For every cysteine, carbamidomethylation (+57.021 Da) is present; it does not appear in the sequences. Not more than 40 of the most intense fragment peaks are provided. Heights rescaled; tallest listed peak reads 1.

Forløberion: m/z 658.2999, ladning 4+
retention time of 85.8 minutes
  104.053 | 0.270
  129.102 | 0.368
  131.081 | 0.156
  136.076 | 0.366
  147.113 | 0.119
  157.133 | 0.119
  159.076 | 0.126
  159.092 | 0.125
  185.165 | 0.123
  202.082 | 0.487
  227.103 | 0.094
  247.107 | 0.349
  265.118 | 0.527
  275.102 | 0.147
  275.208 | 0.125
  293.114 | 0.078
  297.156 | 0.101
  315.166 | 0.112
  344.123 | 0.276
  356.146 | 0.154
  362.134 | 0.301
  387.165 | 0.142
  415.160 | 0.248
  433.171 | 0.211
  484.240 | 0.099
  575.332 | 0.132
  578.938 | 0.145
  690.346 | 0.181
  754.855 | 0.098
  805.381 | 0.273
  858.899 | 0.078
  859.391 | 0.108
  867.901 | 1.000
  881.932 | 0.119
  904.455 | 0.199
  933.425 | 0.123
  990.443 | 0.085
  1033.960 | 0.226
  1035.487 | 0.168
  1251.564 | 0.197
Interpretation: EYSALSNMPEEKSEMVDDNWKK (prob. 99%)
Elemental formula: C112H172N28O41S2 | Precursor error: +1.1 ppm | Share of listed intensity explained: 81% | Cleavages seen: 13 of 21 | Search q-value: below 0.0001 | Source protein: Glutamyl aminopeptidase (Enpep, P16406) | Taxon: Mus musculus | Stretches of unproven order: E1-Y2, S3-L5, P9-E10, E11-K12, S13-E14, N19-W20
Assigned peaks:
  104.053 | 0.270 imm(M)
  129.102 | 0.368 y1-H2O
  131.081 | 0.156 SA-CO internal
  136.076 | 0.366 imm(Y)
  147.113 | 0.119 y1
  157.133 | 0.119 ?
  159.076 | 0.126 SA internal
  159.092 | 0.125 imm(W)
  185.165 | 0.123 ?
  202.082 | 0.487 SN internal
  227.103 | 0.094 PE internal
  247.107 | 0.349 ?
  265.118 | 0.527 a2
  275.102 | 0.147 b2-H2O
  275.208 | 0.125 y2
  293.114 | 0.078 b2
  297.156 | 0.101 LSN-H2O internal
  315.166 | 0.112 LSN internal
  344.123 | 0.276 ?
  356.146 | 0.154 PEE internal
  362.134 | 0.301 b3-H2O
  387.165 | 0.142 ?
  415.160 | 0.248 ?
  433.171 | 0.211 b4-H2O
  484.240 | 0.099 PEEK internal
  575.332 | 0.132 y4
  578.938 | 0.145 y14 3+
  690.346 | 0.181 ?
  754.855 | 0.098 y12 2+
  805.381 | 0.273 y6
  858.899 | 0.078 y14-H2O 2+
  859.391 | 0.108 y14-NH3 2+
  867.901 | 1.000 y14 2+
  881.932 | 0.119 ?
  904.455 | 0.199 y7
  933.425 | 0.123 y15 2+
  990.443 | 0.085 y16 2+
  1033.960 | 0.226 y17 2+
  1035.487 | 0.168 y8
  1251.564 | 0.197 y10

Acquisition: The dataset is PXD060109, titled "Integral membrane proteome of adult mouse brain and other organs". Taxon: Mus musculus. Digest: trypsin.